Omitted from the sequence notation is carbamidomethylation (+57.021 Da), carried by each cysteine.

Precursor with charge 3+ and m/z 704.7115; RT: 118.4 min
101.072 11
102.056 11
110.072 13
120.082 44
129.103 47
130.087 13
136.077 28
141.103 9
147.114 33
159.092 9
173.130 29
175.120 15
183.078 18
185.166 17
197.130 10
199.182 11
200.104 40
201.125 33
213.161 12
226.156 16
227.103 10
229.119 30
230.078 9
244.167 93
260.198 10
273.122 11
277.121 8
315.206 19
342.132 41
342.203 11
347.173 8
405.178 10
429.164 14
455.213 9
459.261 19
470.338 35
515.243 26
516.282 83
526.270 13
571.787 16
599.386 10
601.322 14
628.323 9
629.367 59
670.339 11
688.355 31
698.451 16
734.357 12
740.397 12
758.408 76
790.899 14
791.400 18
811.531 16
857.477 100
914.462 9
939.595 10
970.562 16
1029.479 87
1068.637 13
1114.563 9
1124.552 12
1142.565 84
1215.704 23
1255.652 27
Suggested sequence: KITEESPEDLIVEIGGSAPK - 99%
PTMs: none; Molecular formula: C92H154N22O34; Monoisotopic mass: 2111.0998 Da; Error: +6.1 ppm; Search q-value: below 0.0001; From protein: Carnitine O-acetyltransferase, mitochondrial (CAT2, Q5AMQ5); Taxon: Candida albicans
Explained peaks: y1 147.114, y2 244.167, y3 315.206, y5 459.261, y6 516.282, y7 629.367, y8 758.408, y9 857.477, y10 970.562, b5 601.322, b6 688.355, b9 1029.479, b9^2+ 515.243, b10 1142.565, b10^2+ 571.787, b11 1255.652, b11^2+ 628.323, y1-18 129.103, y1-17 130.087, y2-18 226.156, y8-18 740.397, b6-18 670.339, b10-18 1124.552, a10 1114.563, IV-28 internal 185.166, DL-28 internal 201.125, IV internal 213.161, PE internal 227.103, DL internal 229.119, GGSA internal 273.122, PED internal 342.132, DLI internal 342.203, SPED internal 429.164, PEDL internal 455.213, immonium E 102.056

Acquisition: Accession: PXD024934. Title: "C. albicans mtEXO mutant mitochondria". Sample organism: Candida albicans. Conditions of this sample: material: isolated mitochondria; extract: FASP trypsin digest. The enzyme used for digestion was trypsin. Spectra were recorded on LTQ Orbitrap Elite using HCD fragmentation.